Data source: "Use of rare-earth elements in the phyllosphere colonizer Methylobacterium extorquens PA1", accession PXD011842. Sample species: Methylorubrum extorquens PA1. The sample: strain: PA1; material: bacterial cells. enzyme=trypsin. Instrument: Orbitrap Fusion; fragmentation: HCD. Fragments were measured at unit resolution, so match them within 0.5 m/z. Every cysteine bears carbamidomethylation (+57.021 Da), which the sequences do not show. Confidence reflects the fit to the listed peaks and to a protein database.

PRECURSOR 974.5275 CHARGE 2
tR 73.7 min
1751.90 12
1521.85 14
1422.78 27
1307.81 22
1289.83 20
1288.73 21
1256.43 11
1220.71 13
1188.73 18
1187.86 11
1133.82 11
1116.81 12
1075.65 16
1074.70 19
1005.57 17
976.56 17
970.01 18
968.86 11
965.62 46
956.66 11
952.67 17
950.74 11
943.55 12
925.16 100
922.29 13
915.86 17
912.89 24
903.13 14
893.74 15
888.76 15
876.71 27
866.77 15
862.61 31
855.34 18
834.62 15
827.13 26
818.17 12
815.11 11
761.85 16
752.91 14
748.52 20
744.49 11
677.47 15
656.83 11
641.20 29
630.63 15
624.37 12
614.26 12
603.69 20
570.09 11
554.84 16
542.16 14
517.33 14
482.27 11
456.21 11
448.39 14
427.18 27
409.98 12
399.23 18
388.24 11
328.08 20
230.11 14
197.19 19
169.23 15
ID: VPVMVDSSKFEVIEAGLK
Probability correct: 99%
PTMs: none; Calculated mass: 1947.0387 Da; Mass error: +0.9 ppm; Bond coverage: 12 of 17; Precursor neutral mass: 1947.040 Da; Order not fixed by the main ion series: F10-V12, A15-K18
Labelled peaks: 169.23: a2, 197.19: b2, 388.24: y4, 399.23: a4, 427.18: b4, 517.33: y5, 630.63: y6, 641.20: b6, 827.13: y15^2+, 876.71: y16^2+, 925.16: y17^2+, 943.55: b9, 965.62: precursor-18^2+, 1005.57: y9, 1133.82: y10, 1220.71: y11, 1307.81: y12, 1422.78: y13, 1521.85: y14, 1751.90: y16